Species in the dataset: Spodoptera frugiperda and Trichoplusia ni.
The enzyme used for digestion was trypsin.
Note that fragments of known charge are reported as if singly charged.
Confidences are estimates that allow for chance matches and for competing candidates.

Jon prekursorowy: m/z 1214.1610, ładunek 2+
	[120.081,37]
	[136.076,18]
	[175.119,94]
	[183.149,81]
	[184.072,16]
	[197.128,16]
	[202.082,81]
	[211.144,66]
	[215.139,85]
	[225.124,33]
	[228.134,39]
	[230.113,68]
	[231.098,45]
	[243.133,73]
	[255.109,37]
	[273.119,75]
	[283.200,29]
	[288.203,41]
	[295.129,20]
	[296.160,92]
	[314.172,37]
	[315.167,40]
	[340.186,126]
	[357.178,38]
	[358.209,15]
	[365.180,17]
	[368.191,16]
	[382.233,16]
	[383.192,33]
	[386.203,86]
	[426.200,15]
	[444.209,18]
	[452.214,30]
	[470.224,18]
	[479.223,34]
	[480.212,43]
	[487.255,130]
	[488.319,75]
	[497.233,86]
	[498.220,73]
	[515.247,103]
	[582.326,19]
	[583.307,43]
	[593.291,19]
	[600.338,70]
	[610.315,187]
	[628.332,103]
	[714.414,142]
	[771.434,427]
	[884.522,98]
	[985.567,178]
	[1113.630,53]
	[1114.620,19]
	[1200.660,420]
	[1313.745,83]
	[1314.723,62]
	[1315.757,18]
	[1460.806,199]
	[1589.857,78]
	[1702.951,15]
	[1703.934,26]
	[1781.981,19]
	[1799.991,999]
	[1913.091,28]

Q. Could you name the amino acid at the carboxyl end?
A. R = arginine.

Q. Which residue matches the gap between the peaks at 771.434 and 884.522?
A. Spacing 113.088 -> leucine or isoleucine (L/I), residue mass 113.084.

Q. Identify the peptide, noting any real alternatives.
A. EIASNLPIEFISQTIGPESLLR [high]

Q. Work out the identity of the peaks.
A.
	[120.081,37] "imm. F"
	[136.076,18] "n/a"
	[175.119,94] "y1"
	[183.149,81] "internal LP-CO"
	[184.072,16] "internal SN-H2O"
	[197.128,16] "n/a"
	[202.082,81] "internal SN"
	[211.144,66] "internal LP"
	[215.139,85] "a2"
	[225.124,33] "b2-H2O"
	[228.134,39] "internal NL"
	[230.113,68] "internal QT"
	[231.098,45] "n/a"
	[243.133,73] "b2"
	[255.109,37] "internal ASN-H2O"
	[273.119,75] "internal ASN"
	[283.200,29] "n/a"
	[288.203,41] "y2"
	[295.129,20] "n/a"
	[296.160,92] "b3-H2O"
	[314.172,37] "b3"
	[315.167,40] "internal SNL"
	[340.186,126] "internal PIE"
	[357.178,38] "n/a"
	[358.209,15] "n/a"
	[365.180,17] "n/a"
	[368.191,16] "n/a"
	[382.233,16] "n/a"
	[383.192,33] "b4-H2O"
	[386.203,86] "internal IASN"
	[426.200,15] "n/a"
	[444.209,18] "n/a"
	[452.214,30] "n/a"
	[470.224,18] "n/a"
	[479.223,34] "n/a"
	[480.212,43] "n/a"
	[487.255,130] "a5"
	[488.319,75] "y4"
	[497.233,86] "b5-H2O"
	[498.220,73] "b5-NH3"
	[515.247,103] "b5"
	[582.326,19] "n/a"
	[583.307,43] "n/a"
	[593.291,19] "n/a"
	[600.338,70] "y5-NH3"
	[610.315,187] "b6-H2O"
	[628.332,103] "b6"
	[714.414,142] "y6"
	[771.434,427] "y7"
	[884.522,98] "y8"
	[985.567,178] "y9"
	[1113.630,53] "y10"
	[1114.620,19] "n/a"
	[1200.660,420] "y11"
	[1313.745,83] "y12"
	[1314.723,62] "n/a"
	[1315.757,18] "n/a"
	[1460.806,199] "y13"
	[1589.857,78] "y14"
	[1702.951,15] "y15"
	[1703.934,26] "n/a"
	[1781.981,19] "y16-H2O"
	[1799.991,999] "y16"
	[1913.091,28] "y17"

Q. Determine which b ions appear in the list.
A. b2, b3, b5 and b6.